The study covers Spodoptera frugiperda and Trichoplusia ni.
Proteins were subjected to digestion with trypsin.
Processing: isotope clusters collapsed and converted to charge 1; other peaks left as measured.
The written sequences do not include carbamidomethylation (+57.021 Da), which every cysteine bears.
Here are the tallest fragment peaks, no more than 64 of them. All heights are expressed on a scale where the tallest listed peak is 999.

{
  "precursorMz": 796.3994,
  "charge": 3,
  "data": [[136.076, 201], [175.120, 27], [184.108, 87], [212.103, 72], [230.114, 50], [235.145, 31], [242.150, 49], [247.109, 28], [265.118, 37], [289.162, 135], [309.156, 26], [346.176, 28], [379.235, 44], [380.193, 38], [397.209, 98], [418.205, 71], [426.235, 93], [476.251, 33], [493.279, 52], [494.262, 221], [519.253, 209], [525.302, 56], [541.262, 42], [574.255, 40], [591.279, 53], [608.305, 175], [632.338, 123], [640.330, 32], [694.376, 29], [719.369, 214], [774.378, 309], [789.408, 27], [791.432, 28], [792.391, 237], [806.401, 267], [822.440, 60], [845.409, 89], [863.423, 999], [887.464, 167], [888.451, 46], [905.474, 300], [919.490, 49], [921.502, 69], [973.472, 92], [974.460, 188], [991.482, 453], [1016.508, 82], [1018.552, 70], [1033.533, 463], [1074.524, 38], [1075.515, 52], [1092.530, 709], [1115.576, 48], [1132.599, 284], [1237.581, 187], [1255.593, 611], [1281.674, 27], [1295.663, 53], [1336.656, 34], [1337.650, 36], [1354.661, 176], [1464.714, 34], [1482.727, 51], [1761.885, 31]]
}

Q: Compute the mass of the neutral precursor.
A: The neutral mass is 2386.176 Da, from (m/z − 1.00728) × 3.

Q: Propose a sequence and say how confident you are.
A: NPPALDPSLQVYTQGSSLTEGGR
ID confidence: 99%

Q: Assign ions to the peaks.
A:
175.120 → y1
289.162 → y3
418.205 → y4
519.253 → y5
632.338 → y6
719.369 → y7
806.401 → y8
863.423 → y9
991.482 → y10
1092.530 → y11
1255.593 → y12
1354.661 → y13
1482.727 → y14
212.103 → b2
309.156 → b3
380.193 → b4
493.279 → b5
608.305 → b6
792.391 → b8
905.474 → b9
1033.533 → b10
1132.599 → b11
1295.663 → b12
845.409 → y9-18
973.472 → y10-18
974.460 → y10-17
1074.524 → y11-18
1237.581 → y12-18
1336.656 → y13-18
1464.714 → y14-18
789.408 → y15-18(2+)
1761.885 → y17-18
476.251 → b5-17
591.279 → b6-17
774.378 → b8-18
887.464 → b9-18
888.451 → b9-17
1016.508 → b10-17
1115.576 → b11-17
184.108 → a2
230.114 → TQ internal
242.150 → LQ internal
247.109 → YT-18 internal
265.118 → YT internal
379.235 → PPAL internal
397.209 → PALD internal
426.235 → PSLQ internal
494.262 → PPALD internal
525.302 → PSLQV internal
136.076 → Imm-Y
1337.650 → y13-18+i

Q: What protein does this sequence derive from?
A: Eukaryotic translation initiation factor 5 (LOC113495776, A0A7E5VQ98, Trichoplusia ni), residues 145 to 167.